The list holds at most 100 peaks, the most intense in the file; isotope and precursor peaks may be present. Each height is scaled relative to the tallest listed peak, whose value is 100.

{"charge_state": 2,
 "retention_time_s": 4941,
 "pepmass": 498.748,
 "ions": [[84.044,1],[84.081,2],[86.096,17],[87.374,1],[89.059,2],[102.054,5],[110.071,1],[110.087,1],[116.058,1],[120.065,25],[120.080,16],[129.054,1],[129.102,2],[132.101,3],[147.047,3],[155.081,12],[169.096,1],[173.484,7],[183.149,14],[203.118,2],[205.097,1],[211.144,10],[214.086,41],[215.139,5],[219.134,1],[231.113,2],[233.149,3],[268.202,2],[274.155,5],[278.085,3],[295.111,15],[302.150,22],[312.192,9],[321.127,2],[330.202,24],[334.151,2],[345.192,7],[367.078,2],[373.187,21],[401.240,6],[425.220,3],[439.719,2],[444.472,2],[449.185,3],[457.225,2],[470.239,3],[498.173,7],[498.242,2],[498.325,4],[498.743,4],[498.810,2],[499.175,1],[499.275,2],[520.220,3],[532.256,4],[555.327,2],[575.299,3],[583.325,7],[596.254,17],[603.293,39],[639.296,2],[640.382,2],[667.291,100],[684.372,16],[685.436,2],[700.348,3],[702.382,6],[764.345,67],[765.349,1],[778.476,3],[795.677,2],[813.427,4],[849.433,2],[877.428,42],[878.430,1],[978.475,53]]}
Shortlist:
#1 FM[Oxidation]PGFAPLT (99%)
PTMs: oxidation on M2
Calculated mass: 995.4786 Da
Bond coverage: 6 of 8
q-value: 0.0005
Residues the ladder does not order: F1-M2, P3-G4
Fragment assignments:
m/z 120.065: y1 +T
m/z 233.149: y2 +L
m/z 330.202: y3 +P
m/z 401.240: y4 +A
m/z 702.382: y7 +PGF
m/z 295.111: b2 +FM[Oxidation]
m/z 449.185: b4 +PG
m/z 596.254: b5 +F
m/z 667.291: b6 +A
m/z 764.345: b7 +P
m/z 877.428: b8 +L
m/z 102.054: y1-H2O
m/z 215.139: y2-H2O
m/z 312.192: y3-H2O
m/z 684.372: y7-H2O
m/z 231.113: b2-CH4SO
m/z 532.256: b5-CH4SO
m/z 603.293: b6-CH4SO
m/z 700.348: b7-CH4SO
m/z 813.427: b8-CH4SO
m/z 639.296: a6
m/z 849.433: a8
m/z 498.743: p^2+
m/z 155.081: PG internal
m/z 169.096: AP internal
m/z 183.149: PL-CO internal
m/z 205.097: GF internal
m/z 211.144: PL internal
m/z 302.150: PGF internal
m/z 373.187: PGFA internal
m/z 470.239: PGFAP internal
m/z 583.325: PGFAPL internal
m/z 86.096: imm L/I
m/z 120.080: imm F
m/z 765.349: b7 isotope
m/z 878.430: b8 isotope

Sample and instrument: The sample was taken from Homo sapiens. The sample: run type: fraction series; strain: SK-N-MC expressing HLA-A*02:01; material: cells; health: Ewing sarcoma; treatment: untreated; extract: HLA class I peptides (bb7.2 immunoprecipitation); fraction: 8. No protease was added before measurement. Acquired on Orbitrap Fusion.